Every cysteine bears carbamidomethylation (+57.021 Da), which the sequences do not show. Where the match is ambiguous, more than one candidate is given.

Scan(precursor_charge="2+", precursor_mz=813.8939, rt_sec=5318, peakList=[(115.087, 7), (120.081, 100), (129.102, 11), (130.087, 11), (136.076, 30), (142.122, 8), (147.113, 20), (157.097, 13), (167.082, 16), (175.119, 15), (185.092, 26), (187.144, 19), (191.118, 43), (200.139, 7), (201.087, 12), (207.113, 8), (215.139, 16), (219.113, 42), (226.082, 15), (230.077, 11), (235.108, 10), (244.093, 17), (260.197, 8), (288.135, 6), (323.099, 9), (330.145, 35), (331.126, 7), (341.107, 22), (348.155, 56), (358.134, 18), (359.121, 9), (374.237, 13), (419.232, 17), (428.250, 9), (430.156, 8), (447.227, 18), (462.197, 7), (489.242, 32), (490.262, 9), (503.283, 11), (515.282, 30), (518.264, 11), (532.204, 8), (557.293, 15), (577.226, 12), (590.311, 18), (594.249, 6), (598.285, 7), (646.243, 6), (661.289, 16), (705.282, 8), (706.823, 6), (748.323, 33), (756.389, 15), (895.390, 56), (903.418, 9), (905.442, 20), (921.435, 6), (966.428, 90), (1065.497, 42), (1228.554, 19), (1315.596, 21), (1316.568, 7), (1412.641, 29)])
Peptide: ITPSYVAFSGDQGER (prob. 0.99)
Monoisotopic mass: 1625.7686 Da; Mass error: +2.9 ppm; Intensity explained: 68%; From protein: Endoplasmic reticulum chaperone BiP homolog (hsp-4, P20163); Measured neutral mass: 1625.773 Da; Residues the ladder does not order: I1-T2, G10-D11, Q12-E14
Annotation: 120.081 immonium F; 136.076 immonium Y; 157.097 int PS-CO; 167.082 int PS-H2O; 175.119 y1; 185.092 int PS; 187.144 a2; 191.118 int AF-CO; 207.113 int FS-CO; 215.139 b2; 219.113 int AF; 235.108 int FS; 244.093 int DQ; 330.145 int PSY-H2O; 348.155 int PSY; 358.134 int GDQG; 430.156 int DQGE; 447.227 int PSYV; 489.242 y4; 518.264 int PSYVA; 661.289 y6; 706.823 y13++; 748.323 y7; 895.390 y8; 966.428 y9; 1065.497 y10; 1228.554 y11; 1315.596 y12; 1412.641 y13

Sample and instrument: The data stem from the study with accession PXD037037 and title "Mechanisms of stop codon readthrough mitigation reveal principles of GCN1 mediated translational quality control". Species in the dataset: Caenorhabditis elegans and Homo sapiens. The peptides result from digestion with trypsin. MS2 spectra: HCD, acquired on Q Exactive HF.